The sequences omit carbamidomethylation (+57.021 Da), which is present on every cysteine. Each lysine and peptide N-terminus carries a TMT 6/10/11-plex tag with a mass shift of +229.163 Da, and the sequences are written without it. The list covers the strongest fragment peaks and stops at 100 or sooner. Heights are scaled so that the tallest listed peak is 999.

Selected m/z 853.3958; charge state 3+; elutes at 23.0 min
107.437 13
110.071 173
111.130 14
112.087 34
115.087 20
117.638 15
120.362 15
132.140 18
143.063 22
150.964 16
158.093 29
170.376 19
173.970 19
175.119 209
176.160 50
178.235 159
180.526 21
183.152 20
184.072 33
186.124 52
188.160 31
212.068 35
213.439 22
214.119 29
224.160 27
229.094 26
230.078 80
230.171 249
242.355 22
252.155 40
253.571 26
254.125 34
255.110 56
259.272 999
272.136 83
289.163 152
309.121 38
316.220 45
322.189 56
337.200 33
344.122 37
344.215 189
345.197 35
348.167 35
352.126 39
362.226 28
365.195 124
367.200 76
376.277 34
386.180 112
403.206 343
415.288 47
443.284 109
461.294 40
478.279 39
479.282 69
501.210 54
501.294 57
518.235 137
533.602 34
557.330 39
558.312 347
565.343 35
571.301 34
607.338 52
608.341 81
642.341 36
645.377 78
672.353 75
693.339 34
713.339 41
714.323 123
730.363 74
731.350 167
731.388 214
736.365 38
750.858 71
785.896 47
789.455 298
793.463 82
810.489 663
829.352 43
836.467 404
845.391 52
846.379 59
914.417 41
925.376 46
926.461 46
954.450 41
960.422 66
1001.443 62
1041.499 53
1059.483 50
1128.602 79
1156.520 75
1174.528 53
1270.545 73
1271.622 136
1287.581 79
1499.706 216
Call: NVN[+0.9840]NRDNVDNNVNDNVN[+0.9840]NNR [55%]; else NVNN[+0.9840]RDNVDNNVNDNVN[+0.9840]NNR [40%]
Too few site-determining ions to place the modification firmly.
Observed mass: 2557.166 Da
Fragment ions (first sequence): 175.12: y1, 289.16: y2, 403.21: y3, 518.24: y4, 731.35: y6, 846.38: y7, 960.42: y8, 1059.48: y9, 1287.58: y11, 344.22: b1, 443.28: b2, 558.31: b3, 672.35: b4, 1271.62: b9, 693.34: b10++, 1499.71: b11, 914.42: b14++, 158.09: y1-NH3, 272.14: y2-NH3, 386.18: y3-NH3, 501.21: y4-NH3, 714.32: y6-NH3, 829.35: y7-NH3, 1156.52: y10-NH3, 1270.55: y11-NH3, 926.46: b6-NH3, 316.22: a1, 415.29: a2, 344.12: DNN internal, 112.09: immonium R-NH3, 230.17: intact tag

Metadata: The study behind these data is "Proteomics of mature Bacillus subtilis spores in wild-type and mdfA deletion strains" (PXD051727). The sample comes from Bacillus subtilis PY79. Spores lysed in 8 M urea, reduced with TCEP, alkylated with chloroacetamide, digested with LysC and trypsin, C18 desalted, TMT10plex labelled, high-pH reversed-phase fractionated into 8 fractions; nano-UPLC C18 with Orbitrap Fusion Lumos HCD data-dependent acquisition. Sample details: strain: PY79; material: mature spores; extract: high pH reversed-phase peptide fraction; fraction: 1. Digestion was done with trypsin.